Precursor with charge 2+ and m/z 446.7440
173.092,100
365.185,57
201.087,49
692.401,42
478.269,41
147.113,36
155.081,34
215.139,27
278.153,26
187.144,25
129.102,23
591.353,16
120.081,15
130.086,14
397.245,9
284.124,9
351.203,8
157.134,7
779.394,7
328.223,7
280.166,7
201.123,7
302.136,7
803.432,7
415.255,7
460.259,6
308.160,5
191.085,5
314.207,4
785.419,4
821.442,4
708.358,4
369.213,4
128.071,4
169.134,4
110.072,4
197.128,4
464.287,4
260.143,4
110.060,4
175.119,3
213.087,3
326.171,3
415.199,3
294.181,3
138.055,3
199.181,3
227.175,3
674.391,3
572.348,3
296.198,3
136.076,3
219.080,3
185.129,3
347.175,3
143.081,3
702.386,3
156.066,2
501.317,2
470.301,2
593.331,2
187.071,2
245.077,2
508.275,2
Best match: AETLLSMK
Probability: 0.99
Alternative assignments: n/a
Mods: none
Calculated mass: 891.4736 Da
Precursor mass error: -0.1 ppm
Bond coverage: 7 of 7
Precursor neutral mass: 891.473 Da
Peak assignments: 129.102 y1-H2O | 130.086 y1-NH3 | 147.113 y1 | 173.092 a2 | 187.144 internal TL-CO | 191.085 internal SM-CO | 197.128 internal TL-H2O | 199.181 internal LL-CO | 201.087 b2 | 201.123 internal LS | 215.139 internal TL | 219.080 internal SM | 227.175 internal LL | 260.143 y2-H2O | 278.153 y2 | 284.124 b3-H2O | 296.198 internal LLS-H2O | 302.136 b3 | 314.207 internal LLS | 328.223 internal TLL | 347.175 y3-H2O | 365.185 y3 | 415.255 internal TLLS | 460.259 y4-H2O | 478.269 y4 | 591.353 y5 | 674.391 y6-H2O | 692.401 y6 | 803.432 y7-H2O | 821.442 y7

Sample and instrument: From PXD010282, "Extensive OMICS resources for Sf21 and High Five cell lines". The study's record names Spodoptera frugiperda and Trichoplusia ni. Sample conditions: strain: Sf21; material: cells; extract: tryptic peptides, high pH reversed-phase prefractionated; method: MaxQuant Andromeda peak list, HCD FTMS. The peptides result from digestion with trypsin. Peaks come from MaxQuant's processed lists, in which most multiply charged fragments are given as 1+.